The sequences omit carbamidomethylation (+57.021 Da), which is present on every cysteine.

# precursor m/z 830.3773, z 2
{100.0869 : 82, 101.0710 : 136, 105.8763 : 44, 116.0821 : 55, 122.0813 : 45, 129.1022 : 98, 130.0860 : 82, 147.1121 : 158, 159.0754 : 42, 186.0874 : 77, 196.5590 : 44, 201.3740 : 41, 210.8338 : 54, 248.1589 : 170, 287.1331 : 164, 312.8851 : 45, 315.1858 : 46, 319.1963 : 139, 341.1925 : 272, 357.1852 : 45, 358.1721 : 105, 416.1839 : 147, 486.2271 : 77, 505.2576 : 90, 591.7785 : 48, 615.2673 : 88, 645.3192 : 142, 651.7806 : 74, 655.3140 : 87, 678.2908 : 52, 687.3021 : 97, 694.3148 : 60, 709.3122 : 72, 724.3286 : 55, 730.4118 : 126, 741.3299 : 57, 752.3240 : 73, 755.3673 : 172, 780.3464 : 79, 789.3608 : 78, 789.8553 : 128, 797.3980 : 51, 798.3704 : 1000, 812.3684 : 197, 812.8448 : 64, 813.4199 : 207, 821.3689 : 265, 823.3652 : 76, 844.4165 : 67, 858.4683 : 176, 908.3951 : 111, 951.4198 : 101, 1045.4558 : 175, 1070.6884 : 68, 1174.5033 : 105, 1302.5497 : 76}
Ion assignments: Q immonium at 101.0710; y1-H2O at 129.1022; y1-NH3 at 130.0860; y1 at 147.1121; b2 at 159.0754; y2 at 248.1589; b3 at 287.1331; y3 at 319.1963; b4 at 358.1721; b5 at 486.2271; y5 at 505.2576; b6 at 615.2673; y7-CH4SO at 645.3192; y12++ at 651.7806; y13-H2O++ at 678.2908; y13++ at 687.3021; y7 at 709.3122; a7 at 724.3286; b7 at 752.3240; prec-CH4SO++ at 798.3704; prec-H2O++ at 821.3689; b8 at 823.3652; y9 at 908.3951; b9 at 951.4198; y10 at 1045.4558; y11 at 1174.5033; y12 at 1302.5497
Call: TGQAQEHAQGM(ox)GEATK
Confidence: 0.99
Elemental formula: C65H106N22O27S
Precursor mass error: +4.9 ppm
Bonds covered: 12 of 15
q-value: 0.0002
Taxon: Marchantia polymorpha
Precursor neutral mass: 1658.740 Da
Order not fixed by the main ion series: T1-G2, G10-M11, G12-E13

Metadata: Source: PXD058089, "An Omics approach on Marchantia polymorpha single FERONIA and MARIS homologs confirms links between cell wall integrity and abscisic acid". The specimen is from Marchantia polymorpha. Conditions of this sample: run type: fraction series; material: thallus with rhizoids; pooled conditions: Tak-1, Tak-2, Mpfer-1, Mpmri-1; extract: strong cation exchange fractionation; fraction: SCX fraction 6. The sample was digested using trypsin. Fragmentation by HCD; spectra measured on Q Exactive Plus.